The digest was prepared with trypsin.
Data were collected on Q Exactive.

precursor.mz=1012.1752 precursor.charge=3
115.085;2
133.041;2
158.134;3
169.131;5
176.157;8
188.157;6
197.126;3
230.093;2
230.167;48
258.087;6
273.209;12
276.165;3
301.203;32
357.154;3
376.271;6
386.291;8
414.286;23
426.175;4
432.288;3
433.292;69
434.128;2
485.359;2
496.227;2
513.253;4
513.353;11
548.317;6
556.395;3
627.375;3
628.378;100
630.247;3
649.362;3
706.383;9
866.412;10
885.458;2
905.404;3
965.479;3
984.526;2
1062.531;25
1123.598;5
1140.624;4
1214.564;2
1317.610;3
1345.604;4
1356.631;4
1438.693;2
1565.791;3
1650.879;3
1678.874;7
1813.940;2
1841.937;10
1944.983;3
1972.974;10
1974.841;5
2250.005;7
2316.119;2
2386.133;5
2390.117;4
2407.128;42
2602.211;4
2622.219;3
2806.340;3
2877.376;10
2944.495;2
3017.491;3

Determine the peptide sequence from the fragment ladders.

Neutral precursor mass: 3033.504 Da, from m/z 1012.1752 at charge 3+.

For the y series, read from the C-terminus and start from water plus a proton (19.018):
y1 376.271: +357.253 = K(+229.16)
y2 433.292: +57.021 = G
y3 548.317: +115.025 = D
y4 649.362: +101.045 = T
y5 706.383: +57.021 = G
y6 866.412: +160.029 = C(+57.02)
y7 965.479: +99.067 = V
y8 1062.531: +97.052 = P
y10 1356.631: +294.100 = a mass that would fit F + M(+15.99), or M + Y
y 2407.128: +1050.497 = a gap that this step does not resolve
Intact peptide (MH+) less the final y ion: 627.38 = a gap that this step does not resolve

b ladder, starting at 1.007 for a proton, read from the N-terminus:
b1 301.203: +300.196 = A with the terminal +229.16
b2 414.286: +113.083 = L/I
b3 513.353: +99.067 = V
b4 628.378: +115.025 = D
b6 885.458: +257.080 = a mass that would fit C(+57.02) + P
b7 984.526: +99.068 = V
b8 1140.624: +156.098 = R
b 1565.791: +425.167 = a gap that this step does not resolve
b 1678.874: +113.083 = L/I
b 1841.937: +163.063 = Y
b 1972.974: +131.037 = M
b 2386.133: +413.159 = a gap that this step does not resolve
b 2602.211: +216.078 = a mass that would fit D + T, or E + S
MH+ minus water minus the last b ion: 414.29 = a mass that would fit G + K(+229.16)

Combined: (+229.16)-ALVD<gap 257.080>VR<gap 425.167>LYMPVC(+57.02)GTDGK(+229.16). These steps give only the mass of each gap. Mass does not tell L from I, so L stands for either.

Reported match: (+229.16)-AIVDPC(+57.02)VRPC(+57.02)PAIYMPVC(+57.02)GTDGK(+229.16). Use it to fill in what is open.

- PC(+57.02): calculated 257.083, observed 257.080
- PC(+57.02)PA: calculated 425.173, observed 425.167
Whole peptide: calculated 3033.531 Da, measured 3033.504.

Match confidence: 99%
Peaks accounted for:
628.378 b4
433.292 y2
230.167 whole tag
2407.128 y19
301.203 b1
1062.531 y8
414.286 b2
273.209 a1
513.353 b3
1841.937 b14
1972.974 b15
866.412 y6
706.383 y5
386.291 a2
1678.874 b13
376.271 y1
258.087 int PC(+57.02)
548.317 y3
169.131 int PV-CO
2386.133 b19
1123.598 b8-NH3
2390.117 y19-NH3
513.253 int PC(+57.02)VR
1356.631 y10
1140.624 b8
2602.211 b21
426.175 int PC(+57.02)PA
1565.791 b12
357.154 int PC(+57.02)V
1650.879 a13
1944.983 a15
197.126 int PV
965.479 y7
649.362 y4
630.247 int PVC(+57.02)GTD
984.526 b7
1813.940 a14
485.359 a3
885.458 b6
230.093 int PC(+57.02)-CO
434.128 int C(+57.02)GTD
133.041 imm. C(cam)